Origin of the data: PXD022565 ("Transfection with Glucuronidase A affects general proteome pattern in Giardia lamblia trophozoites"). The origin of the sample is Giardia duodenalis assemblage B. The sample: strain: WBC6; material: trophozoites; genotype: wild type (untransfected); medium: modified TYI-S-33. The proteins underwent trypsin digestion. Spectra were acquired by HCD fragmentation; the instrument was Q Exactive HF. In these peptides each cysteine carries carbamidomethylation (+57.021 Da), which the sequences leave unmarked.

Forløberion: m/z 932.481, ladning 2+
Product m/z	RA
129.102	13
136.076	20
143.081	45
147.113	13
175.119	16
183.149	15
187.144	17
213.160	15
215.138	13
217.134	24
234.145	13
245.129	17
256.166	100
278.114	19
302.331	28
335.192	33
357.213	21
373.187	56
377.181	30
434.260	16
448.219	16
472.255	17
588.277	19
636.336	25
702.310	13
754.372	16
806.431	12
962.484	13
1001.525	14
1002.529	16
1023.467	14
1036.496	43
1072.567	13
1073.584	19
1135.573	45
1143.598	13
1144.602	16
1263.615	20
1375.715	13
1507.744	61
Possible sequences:
* (carb)-VLTPFQVDDAVMAVTSK, 85%
Mods: carbamylation on the N-terminus; Chemical formula: C82H134N20O27S; Matched intensity: 66%; Bond coverage: 11 of 16; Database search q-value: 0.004; Order not fixed by the main ion series: P4-F5, D8-V11, M12-A13
Interpreted peaks: y1-H2O (129.102), b1 (143.081), y1 (147.113), int(LT-CO) (187.144), int(LT) (215.138), int(PF-CO) (217.134), y2 (234.145), int(PF) (245.129), b2 (256.166), y3 (335.192), b3 (357.213), int(PFQ) (373.187), y4 (434.260), int(PFQV) (472.255), y6 (636.336), int(PFQVDD) (702.310), y14(2+) (754.372), y10 (1036.496), y11 (1135.573), y12 (1263.615), y14 (1507.744)